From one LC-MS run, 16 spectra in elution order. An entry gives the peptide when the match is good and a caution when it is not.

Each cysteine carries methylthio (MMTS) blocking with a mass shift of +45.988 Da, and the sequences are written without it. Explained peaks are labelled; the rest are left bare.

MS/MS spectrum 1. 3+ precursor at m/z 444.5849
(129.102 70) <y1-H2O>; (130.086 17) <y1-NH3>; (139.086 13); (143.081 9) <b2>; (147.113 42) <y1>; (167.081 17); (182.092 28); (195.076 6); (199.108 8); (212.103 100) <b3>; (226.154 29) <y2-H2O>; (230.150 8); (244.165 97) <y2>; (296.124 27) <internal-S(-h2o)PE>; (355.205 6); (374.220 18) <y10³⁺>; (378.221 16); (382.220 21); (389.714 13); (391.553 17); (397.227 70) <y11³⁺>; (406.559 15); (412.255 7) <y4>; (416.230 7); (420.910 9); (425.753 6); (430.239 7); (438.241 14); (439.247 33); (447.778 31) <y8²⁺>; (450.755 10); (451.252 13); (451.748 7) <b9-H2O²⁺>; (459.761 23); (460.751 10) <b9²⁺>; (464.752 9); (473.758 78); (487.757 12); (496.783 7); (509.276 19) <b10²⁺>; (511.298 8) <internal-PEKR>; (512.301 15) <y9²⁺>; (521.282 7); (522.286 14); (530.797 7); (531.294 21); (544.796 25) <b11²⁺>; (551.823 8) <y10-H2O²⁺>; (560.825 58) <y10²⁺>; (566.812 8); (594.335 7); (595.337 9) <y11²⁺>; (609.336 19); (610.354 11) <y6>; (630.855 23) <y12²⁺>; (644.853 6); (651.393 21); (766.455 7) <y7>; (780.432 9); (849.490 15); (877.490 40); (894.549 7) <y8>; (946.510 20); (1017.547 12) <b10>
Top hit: AAS(-h2o)PEKRPTPAPK
Estimated confidence: 90%

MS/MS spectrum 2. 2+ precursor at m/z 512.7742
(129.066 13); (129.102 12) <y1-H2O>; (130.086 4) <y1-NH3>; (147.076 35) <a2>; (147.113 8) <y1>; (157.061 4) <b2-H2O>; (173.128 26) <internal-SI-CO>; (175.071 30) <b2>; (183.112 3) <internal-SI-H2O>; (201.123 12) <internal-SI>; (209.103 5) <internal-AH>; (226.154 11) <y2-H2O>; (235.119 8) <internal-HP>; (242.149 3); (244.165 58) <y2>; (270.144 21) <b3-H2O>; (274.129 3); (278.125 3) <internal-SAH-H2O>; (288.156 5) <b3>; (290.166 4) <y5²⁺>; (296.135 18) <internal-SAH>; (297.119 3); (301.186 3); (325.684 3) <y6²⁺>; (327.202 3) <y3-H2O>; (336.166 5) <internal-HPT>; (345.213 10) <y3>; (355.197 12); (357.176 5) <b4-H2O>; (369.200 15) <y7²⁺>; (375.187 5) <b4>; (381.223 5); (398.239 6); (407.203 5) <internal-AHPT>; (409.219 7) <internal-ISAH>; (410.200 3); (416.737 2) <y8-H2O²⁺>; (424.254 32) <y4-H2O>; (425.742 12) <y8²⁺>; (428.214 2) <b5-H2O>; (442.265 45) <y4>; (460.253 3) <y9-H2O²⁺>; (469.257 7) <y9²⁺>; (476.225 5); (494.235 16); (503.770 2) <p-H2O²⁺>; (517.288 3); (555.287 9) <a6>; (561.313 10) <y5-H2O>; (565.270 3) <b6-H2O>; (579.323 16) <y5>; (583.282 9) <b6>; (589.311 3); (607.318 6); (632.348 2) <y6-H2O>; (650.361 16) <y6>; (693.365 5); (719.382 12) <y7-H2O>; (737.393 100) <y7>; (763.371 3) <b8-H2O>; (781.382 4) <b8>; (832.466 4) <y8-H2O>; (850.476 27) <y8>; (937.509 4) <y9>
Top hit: SSISAHPTPK
Estimated confidence: 99%

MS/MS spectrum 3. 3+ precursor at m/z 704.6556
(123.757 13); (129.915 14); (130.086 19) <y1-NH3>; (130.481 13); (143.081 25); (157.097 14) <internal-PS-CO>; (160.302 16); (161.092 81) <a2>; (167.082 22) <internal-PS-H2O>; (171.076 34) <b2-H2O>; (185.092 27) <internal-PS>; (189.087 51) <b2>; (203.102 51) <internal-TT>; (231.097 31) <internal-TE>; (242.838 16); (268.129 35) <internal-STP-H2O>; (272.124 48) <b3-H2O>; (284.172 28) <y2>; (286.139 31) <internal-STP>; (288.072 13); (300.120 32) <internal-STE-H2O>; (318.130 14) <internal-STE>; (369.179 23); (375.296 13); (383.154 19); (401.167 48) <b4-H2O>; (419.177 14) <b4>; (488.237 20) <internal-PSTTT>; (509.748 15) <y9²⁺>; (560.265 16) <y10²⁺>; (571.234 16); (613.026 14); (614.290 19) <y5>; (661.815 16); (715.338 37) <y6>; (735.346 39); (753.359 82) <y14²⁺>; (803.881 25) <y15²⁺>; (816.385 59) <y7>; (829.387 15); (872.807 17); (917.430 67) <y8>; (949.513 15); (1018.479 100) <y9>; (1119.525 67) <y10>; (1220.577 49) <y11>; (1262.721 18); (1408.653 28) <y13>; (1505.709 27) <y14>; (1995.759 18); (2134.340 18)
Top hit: TSTESTPSTTTTTTTNESHK
Estimated confidence: 99%

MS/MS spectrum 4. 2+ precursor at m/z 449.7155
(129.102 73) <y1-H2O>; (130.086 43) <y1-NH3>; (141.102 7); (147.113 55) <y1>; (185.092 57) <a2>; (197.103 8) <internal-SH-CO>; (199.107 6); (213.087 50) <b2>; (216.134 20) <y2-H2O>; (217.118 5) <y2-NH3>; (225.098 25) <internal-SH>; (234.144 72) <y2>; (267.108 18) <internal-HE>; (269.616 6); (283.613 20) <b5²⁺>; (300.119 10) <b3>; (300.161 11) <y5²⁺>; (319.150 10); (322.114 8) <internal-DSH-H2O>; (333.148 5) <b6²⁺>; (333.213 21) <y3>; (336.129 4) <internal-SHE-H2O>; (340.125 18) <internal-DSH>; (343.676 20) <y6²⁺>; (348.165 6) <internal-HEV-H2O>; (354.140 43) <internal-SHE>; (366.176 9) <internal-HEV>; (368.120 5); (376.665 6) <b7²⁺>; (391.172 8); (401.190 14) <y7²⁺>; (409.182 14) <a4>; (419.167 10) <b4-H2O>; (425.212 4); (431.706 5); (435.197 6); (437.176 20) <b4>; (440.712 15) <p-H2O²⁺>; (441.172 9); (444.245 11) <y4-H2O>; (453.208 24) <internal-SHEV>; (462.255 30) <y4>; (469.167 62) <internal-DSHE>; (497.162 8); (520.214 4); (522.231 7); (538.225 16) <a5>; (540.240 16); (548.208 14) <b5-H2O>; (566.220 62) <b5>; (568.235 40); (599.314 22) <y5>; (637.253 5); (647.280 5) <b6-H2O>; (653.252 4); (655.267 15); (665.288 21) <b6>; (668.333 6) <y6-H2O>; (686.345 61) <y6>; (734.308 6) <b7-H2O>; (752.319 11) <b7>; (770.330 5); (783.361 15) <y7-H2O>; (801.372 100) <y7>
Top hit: PDSHEVSK
Estimated confidence: 99%

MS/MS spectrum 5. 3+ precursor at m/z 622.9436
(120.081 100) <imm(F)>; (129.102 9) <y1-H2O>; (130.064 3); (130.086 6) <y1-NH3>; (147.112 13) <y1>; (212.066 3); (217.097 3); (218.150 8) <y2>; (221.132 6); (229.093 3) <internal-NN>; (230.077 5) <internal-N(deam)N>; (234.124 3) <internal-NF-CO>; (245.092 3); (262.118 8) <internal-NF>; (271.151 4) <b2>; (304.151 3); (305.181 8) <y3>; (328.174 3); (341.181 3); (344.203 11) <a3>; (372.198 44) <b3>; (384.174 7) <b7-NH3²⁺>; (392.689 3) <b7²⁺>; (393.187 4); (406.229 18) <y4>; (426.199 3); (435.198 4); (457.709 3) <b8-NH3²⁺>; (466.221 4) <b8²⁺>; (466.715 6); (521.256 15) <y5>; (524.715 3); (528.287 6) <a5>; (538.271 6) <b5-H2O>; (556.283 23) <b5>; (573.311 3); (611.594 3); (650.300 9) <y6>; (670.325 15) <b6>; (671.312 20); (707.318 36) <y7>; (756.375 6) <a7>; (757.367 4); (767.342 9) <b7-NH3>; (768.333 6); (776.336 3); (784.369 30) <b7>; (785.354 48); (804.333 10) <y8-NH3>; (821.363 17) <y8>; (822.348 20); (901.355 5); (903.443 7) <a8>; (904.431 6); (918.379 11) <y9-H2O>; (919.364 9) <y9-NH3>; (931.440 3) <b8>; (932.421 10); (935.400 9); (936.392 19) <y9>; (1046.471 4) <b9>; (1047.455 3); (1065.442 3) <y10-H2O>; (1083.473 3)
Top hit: RNTPSNNFN(deam)NGEDTSAK
Estimated confidence: 50%
Not ruled out: RNTPSNNFNN(deam)GEDTSAK, 40%

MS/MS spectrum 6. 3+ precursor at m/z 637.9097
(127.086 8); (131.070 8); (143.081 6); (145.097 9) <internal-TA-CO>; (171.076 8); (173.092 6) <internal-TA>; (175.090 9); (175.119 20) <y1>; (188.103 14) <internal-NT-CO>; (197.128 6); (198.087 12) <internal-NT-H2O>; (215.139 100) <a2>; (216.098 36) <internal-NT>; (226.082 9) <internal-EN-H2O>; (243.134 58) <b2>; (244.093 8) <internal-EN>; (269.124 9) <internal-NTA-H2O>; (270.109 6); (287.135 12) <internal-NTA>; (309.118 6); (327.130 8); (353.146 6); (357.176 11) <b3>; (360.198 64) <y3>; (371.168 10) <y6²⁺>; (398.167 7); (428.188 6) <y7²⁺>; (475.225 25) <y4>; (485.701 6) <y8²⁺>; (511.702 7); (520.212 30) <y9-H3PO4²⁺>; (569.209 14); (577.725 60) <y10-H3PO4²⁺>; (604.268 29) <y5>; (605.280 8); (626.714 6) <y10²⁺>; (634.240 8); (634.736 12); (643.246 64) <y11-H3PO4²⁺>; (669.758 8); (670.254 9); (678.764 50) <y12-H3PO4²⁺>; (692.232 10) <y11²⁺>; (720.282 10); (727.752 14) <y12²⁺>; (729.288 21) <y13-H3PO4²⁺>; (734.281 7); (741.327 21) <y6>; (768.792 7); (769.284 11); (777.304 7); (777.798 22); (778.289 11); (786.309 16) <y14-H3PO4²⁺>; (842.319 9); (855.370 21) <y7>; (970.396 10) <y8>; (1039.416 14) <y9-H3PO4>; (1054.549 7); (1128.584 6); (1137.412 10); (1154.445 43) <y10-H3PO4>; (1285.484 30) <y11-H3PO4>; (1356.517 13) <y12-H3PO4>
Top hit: LENTAMDS(ph)DNHEDGQR
Estimated confidence: 99%

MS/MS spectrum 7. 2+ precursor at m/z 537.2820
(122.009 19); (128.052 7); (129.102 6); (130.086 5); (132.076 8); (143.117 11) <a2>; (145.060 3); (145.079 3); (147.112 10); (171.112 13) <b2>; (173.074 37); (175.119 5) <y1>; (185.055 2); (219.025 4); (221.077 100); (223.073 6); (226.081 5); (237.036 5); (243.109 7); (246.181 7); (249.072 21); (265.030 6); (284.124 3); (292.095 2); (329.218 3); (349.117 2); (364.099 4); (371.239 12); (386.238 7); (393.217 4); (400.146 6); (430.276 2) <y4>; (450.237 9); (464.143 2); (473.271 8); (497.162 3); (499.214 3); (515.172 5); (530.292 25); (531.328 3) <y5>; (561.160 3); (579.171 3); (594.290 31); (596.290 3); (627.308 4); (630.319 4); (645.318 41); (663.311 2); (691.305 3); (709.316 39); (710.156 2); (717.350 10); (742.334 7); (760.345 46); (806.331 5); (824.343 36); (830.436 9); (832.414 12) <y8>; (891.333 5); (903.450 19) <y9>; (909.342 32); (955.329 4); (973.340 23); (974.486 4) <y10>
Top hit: VAAGEDTAIAR
Estimated confidence: 85%

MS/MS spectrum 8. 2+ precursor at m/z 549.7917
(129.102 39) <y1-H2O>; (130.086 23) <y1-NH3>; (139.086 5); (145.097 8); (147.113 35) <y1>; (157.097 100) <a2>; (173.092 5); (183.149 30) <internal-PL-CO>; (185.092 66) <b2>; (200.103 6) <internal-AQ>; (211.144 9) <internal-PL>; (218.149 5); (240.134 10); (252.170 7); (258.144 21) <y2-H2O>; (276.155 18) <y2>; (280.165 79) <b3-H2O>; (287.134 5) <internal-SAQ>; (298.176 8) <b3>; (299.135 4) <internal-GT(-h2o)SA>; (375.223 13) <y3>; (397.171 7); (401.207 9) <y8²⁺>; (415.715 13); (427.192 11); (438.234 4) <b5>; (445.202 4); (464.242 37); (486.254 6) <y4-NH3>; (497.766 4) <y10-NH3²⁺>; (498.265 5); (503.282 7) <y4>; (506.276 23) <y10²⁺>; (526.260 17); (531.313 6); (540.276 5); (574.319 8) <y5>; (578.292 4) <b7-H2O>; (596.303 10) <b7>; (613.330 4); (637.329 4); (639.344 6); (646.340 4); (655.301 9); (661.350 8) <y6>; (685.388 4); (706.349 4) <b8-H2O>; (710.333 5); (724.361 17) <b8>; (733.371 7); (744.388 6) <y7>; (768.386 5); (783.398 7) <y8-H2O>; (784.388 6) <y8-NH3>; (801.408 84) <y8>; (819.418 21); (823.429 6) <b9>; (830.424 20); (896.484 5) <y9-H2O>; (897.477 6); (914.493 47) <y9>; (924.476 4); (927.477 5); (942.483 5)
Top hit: SPLGT(-h2o)SAQVEK
Estimated confidence: 85%

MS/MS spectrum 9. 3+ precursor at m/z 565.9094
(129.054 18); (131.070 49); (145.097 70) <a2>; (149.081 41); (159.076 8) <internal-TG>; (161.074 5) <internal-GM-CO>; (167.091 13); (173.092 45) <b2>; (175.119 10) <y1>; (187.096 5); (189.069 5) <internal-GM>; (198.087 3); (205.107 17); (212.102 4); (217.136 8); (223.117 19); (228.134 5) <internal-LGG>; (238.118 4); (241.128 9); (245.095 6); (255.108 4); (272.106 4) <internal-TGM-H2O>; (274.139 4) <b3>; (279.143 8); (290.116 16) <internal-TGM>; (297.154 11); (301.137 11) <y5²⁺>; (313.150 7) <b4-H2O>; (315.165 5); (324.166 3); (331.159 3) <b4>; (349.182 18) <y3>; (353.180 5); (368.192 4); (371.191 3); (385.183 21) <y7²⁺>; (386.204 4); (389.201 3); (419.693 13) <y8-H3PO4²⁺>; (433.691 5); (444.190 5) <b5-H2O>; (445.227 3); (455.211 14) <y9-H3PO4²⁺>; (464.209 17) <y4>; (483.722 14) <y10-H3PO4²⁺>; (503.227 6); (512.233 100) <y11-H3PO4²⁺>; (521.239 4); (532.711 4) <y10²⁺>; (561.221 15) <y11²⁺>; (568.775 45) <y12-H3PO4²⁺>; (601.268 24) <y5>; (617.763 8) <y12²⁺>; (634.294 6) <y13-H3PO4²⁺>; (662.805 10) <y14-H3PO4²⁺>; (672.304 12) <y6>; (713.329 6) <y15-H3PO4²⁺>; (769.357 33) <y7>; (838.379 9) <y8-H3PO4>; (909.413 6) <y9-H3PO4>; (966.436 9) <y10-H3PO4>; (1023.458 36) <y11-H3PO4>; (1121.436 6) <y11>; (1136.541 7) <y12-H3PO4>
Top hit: TATGMLGGAS(ph)PAHDSSR
Estimated confidence: 99%

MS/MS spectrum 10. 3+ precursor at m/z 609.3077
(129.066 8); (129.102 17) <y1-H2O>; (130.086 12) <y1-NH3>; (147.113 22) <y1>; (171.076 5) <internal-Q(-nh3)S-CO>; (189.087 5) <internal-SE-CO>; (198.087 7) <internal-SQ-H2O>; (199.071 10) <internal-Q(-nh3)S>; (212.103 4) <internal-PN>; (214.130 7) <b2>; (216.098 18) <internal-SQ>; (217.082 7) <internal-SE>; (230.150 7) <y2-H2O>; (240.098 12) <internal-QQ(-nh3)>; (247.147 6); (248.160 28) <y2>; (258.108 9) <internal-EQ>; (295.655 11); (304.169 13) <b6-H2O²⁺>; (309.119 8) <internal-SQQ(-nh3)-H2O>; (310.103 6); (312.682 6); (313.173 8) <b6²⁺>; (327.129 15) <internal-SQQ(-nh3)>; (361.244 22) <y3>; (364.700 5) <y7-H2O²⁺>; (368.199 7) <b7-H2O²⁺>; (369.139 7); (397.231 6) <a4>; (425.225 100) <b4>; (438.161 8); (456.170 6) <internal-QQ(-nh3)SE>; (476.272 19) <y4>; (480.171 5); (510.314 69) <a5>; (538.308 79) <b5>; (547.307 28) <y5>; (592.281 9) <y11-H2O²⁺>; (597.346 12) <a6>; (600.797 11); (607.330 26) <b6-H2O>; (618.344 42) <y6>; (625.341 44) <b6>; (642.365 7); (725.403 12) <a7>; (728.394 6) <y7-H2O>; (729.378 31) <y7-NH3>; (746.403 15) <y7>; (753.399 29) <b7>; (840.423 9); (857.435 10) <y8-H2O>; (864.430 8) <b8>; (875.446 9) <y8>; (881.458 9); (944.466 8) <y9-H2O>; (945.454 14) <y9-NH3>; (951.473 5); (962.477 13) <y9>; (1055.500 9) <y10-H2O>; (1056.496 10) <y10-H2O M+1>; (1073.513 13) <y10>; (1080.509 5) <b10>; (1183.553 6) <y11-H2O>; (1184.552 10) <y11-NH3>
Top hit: RGPNISQQ(-nh3)SEQAADLTK
Estimated confidence: 75%

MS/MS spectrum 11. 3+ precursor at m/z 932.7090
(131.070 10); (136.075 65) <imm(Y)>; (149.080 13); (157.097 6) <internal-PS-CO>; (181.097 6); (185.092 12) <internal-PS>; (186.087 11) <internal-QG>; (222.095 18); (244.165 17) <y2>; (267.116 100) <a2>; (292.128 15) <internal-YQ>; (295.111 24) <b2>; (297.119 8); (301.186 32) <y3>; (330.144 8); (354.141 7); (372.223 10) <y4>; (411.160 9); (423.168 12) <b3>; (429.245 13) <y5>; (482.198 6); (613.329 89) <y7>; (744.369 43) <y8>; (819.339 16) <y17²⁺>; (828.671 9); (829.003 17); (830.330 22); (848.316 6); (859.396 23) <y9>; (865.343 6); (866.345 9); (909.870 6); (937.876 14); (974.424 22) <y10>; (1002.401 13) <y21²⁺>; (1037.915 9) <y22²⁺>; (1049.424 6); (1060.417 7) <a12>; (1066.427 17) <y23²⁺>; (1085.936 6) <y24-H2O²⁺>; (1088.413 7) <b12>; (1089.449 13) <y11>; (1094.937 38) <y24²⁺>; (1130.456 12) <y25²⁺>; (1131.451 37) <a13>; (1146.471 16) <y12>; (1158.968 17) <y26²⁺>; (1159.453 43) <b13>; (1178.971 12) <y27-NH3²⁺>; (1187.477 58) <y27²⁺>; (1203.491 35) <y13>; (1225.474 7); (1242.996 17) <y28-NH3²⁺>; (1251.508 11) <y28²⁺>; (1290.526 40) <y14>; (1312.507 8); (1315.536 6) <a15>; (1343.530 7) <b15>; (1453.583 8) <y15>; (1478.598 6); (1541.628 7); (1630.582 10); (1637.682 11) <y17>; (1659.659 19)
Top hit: MYQGGAGGAEGSAPSYSGGDDDMPSGAGPK, carrying a sodium ion in place of a proton (+21.982 Da) at an undetermined site
Estimated confidence: 90%

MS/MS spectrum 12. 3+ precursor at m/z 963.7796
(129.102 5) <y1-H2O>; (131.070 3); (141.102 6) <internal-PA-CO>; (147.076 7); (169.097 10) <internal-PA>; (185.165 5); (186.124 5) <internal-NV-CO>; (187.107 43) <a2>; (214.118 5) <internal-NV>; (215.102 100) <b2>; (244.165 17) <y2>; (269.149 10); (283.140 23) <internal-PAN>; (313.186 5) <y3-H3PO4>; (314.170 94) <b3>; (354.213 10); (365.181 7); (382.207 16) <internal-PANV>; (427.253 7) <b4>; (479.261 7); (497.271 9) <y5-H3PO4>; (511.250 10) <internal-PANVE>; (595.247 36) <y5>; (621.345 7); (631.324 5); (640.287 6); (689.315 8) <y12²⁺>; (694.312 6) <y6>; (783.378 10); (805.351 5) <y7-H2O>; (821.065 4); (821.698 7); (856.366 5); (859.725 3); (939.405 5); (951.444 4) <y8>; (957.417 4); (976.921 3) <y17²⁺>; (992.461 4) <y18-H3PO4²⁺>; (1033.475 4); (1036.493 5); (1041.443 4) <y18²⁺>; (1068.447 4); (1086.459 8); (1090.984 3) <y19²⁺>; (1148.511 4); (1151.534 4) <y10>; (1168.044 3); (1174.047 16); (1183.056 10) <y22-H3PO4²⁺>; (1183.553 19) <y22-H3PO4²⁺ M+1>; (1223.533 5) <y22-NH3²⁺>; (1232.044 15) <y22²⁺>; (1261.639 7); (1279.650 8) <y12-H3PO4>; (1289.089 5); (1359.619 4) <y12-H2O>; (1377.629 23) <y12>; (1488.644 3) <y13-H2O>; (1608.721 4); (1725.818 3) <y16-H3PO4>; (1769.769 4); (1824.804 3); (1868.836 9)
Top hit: DVVLPANVEESETEPEAEKEVPSS(ph)PK
Estimated confidence: 95%

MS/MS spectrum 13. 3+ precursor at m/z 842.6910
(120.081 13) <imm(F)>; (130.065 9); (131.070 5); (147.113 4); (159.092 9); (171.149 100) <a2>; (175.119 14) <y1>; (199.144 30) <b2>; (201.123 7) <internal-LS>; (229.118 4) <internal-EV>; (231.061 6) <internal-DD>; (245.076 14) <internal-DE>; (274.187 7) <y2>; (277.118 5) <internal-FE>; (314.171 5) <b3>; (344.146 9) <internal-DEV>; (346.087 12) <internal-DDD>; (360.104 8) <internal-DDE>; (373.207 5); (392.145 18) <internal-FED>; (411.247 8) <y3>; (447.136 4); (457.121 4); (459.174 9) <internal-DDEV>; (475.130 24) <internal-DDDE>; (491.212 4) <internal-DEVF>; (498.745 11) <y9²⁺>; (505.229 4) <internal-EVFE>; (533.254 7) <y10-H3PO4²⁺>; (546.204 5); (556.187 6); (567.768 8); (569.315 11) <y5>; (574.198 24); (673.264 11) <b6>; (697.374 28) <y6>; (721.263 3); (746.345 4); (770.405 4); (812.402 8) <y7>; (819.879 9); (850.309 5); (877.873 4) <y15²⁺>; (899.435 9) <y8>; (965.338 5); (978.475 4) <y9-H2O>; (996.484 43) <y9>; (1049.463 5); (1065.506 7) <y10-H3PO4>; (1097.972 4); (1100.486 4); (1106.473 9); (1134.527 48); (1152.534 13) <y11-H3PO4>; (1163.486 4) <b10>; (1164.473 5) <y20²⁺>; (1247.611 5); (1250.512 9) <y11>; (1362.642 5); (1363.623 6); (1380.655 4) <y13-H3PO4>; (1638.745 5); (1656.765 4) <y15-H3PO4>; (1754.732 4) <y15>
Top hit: VVDDDEVFEDLSS(ph)PSDQGTHVR
Estimated confidence: 99%

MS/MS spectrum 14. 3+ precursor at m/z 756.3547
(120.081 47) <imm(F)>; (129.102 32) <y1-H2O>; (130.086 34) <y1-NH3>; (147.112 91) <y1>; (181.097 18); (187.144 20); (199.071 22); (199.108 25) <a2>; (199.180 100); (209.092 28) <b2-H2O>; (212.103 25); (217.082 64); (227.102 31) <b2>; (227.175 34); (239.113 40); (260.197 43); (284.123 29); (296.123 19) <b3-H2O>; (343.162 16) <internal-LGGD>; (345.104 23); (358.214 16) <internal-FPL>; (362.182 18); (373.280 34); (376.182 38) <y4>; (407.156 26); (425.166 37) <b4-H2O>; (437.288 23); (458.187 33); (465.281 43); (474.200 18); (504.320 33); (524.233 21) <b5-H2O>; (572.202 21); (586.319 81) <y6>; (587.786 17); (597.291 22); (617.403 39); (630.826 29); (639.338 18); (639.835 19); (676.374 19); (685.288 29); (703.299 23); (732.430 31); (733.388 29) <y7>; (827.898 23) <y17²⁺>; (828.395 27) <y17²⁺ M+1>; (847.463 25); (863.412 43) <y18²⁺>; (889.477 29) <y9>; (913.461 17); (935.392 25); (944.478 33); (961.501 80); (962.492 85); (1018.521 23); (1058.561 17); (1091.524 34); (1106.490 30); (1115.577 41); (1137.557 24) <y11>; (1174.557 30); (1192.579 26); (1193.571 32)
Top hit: EPSEVAGGGFQAPEGVFPLGGDK with a sodium ion in place of a proton (+21.982 Da) (unlocalised)
Estimated confidence: 40%

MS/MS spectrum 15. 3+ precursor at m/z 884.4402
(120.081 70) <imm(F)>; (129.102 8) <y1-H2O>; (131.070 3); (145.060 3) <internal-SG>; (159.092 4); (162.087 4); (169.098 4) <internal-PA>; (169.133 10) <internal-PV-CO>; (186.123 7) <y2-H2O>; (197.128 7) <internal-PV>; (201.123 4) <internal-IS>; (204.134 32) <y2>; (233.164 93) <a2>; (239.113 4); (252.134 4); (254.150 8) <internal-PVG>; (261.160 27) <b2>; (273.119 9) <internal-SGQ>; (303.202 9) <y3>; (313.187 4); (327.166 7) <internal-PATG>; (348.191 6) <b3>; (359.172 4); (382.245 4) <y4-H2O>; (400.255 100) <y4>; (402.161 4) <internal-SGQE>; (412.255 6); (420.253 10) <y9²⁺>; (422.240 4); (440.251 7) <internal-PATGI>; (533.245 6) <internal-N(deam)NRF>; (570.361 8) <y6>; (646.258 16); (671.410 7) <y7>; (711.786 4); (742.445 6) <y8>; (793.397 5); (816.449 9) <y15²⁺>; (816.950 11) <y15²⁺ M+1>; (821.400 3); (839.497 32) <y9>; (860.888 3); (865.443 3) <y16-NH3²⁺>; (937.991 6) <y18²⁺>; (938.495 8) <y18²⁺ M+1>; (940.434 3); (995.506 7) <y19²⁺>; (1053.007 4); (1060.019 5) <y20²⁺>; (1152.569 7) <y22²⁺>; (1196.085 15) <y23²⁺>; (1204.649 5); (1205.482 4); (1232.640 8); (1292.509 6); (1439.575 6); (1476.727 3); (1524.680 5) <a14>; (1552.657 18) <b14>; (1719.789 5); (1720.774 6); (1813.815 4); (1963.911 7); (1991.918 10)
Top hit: FISGQEDAGN(deam)NRFDFLPATGIPVGK
Estimated confidence: 85%
Not ruled out: FISGQEDAGNN(deam)RFDFLPATGIPVGK, 10%

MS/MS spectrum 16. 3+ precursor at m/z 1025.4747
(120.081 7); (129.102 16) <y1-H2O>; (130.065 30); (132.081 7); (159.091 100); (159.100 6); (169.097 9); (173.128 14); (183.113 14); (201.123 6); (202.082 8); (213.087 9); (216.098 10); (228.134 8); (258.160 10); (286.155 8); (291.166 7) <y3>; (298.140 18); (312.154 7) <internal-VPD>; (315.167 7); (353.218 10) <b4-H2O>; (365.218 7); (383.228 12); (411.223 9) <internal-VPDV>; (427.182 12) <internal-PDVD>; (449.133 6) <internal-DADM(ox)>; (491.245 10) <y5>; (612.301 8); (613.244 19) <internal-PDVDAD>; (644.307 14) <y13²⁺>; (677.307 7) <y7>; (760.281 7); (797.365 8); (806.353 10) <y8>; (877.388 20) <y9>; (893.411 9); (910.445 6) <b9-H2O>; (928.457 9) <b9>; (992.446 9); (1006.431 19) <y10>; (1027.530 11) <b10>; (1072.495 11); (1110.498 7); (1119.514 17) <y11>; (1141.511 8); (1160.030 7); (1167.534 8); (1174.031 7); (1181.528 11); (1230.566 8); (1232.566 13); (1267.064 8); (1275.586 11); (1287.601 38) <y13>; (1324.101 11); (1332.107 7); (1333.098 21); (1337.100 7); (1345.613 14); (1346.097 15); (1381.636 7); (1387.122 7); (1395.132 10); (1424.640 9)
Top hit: LGLSIDEEAVPDVDADM(ox)PALEAEADAEGSK selected as M+1
Estimated confidence: 90%

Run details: The sample was obtained from Marchantia polymorpha. Protease used: trypsin. Peptides were fragmented with HCD and the spectra were recorded on Orbitrap Exploris 480.